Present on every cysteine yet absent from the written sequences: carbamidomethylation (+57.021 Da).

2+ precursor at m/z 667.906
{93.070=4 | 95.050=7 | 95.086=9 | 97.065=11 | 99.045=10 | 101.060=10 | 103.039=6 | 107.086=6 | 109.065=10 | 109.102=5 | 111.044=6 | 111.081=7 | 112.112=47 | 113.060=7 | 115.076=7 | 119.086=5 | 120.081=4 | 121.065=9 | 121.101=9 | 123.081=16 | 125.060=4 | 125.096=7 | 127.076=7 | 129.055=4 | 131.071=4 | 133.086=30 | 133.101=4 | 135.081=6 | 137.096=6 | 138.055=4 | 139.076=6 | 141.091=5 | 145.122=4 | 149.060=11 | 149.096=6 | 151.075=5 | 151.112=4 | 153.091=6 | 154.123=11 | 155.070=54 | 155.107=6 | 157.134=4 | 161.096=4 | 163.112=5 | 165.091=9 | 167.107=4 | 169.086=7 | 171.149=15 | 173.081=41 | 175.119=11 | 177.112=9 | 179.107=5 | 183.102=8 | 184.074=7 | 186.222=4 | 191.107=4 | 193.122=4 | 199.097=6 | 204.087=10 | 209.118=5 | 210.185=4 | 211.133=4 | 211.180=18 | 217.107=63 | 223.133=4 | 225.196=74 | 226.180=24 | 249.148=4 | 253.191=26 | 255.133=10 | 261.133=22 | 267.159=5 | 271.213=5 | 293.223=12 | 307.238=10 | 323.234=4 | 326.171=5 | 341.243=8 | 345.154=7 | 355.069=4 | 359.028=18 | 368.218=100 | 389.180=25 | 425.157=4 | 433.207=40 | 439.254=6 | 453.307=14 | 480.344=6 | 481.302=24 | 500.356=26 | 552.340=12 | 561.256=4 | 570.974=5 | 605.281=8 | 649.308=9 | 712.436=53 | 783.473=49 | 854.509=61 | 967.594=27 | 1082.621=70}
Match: (+26)-LLDLAAPDIIVR
Conf.: 0.85
Could also be: -
Modified residues: an acetaldehyde adduct on the N-terminus
Theoretical neutral mass: 1333.7969 Da
Share of listed intensity explained: 42%
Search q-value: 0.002
Neutral mass: 1333.797 Da
Order not fixed by the main ion series: L1-L2, P7-D8, I9-V11
Assignments: b3 = 368.22 | a2 = 225.20 | y10 = 1082.62 | y8 = 854.51 | y6 = 712.44 | y7 = 783.47 | a1 = 112.11 | y9 = 967.59 | y4 = 500.36 | b2 = 253.19 | b4 = 481.30 | a4 = 453.31 | b5 = 552.34 | y1 = 175.12 | internal-PDII = 439.25 | internal-PDI = 326.17

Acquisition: Peptides were generated by digestion with trypsin. These spectra were measured on Q Exactive. These are deconvoluted peaks, so an ion of higher charge, the precursor included, can appear at its 1+ m/z.